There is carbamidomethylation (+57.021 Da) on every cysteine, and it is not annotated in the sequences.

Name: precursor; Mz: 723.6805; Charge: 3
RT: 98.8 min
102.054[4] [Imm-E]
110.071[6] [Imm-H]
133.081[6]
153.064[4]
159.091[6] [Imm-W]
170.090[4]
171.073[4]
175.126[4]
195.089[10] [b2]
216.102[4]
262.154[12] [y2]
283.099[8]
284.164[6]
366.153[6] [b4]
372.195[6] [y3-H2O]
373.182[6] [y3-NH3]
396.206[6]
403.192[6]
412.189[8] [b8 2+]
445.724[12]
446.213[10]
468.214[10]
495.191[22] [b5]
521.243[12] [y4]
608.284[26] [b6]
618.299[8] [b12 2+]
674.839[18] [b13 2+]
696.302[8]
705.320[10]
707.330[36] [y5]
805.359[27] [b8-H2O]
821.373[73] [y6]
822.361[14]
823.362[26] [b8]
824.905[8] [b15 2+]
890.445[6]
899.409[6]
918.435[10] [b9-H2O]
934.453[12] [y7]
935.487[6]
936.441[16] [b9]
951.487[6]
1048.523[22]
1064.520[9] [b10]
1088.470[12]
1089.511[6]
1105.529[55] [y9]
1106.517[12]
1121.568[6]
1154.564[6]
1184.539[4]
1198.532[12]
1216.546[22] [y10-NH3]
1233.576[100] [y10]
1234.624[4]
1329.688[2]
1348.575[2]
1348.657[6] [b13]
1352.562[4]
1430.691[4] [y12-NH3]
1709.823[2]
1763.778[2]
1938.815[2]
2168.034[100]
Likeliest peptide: GHNGEINTIQGNLNWMQSR (confident, 99%)
Elemental formula: C90H141N31O30S | Mass error: +0.7 ppm | Intensity explained: 62% | Neutral mass: 2168.020 Da

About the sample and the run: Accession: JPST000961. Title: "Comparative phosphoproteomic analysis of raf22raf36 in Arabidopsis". The sample was sourced from Arabidopsis thaliana. The proteins underwent trypsin digestion. The mass spectrometer was TripleTOF 5600.